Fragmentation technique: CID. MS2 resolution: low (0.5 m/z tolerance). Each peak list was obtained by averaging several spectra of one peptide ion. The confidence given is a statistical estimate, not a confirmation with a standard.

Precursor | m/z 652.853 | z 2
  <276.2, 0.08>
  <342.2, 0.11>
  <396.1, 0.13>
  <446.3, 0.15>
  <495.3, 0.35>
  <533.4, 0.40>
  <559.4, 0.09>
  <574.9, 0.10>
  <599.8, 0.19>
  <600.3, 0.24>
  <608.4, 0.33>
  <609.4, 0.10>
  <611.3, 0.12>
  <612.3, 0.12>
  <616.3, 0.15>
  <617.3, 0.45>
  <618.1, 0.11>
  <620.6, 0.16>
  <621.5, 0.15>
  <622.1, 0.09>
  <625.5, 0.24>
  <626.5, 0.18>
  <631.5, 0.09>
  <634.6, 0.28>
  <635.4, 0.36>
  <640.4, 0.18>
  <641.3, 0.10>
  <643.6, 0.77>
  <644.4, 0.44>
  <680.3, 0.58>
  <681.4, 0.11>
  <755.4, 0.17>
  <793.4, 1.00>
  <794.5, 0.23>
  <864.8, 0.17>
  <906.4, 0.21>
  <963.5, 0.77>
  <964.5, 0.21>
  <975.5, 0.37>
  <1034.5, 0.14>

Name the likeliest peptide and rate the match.
VGNAGLLM[Oxidation]SGLTR
Match confidence: 99%

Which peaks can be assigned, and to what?
y(2) = 276.2, b(4) = 342.2, y(4) = 446.3, y(5) = 533.4, y(11)^2 = 574.9, b(7) = 625.5, precursor-H2O^2 = 643.6, y(6) = 680.3, y(6) iso1 = 681.4, b(8)-NH3 = 755.4, y(7) = 793.4, y(7) iso1 = 794.5, y(8) = 906.4, y(9) = 963.5, y(9) iso1 = 964.5, y(10) = 1034.5

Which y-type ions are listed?
y2, y4, y5, y6, y7, y8, y9, y10 and y11.

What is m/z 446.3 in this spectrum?
The signal at m/z 446.3 corresponds to y(4), namely the last 4 residues (GLTR), charge 1+.

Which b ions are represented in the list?
b4 and b7.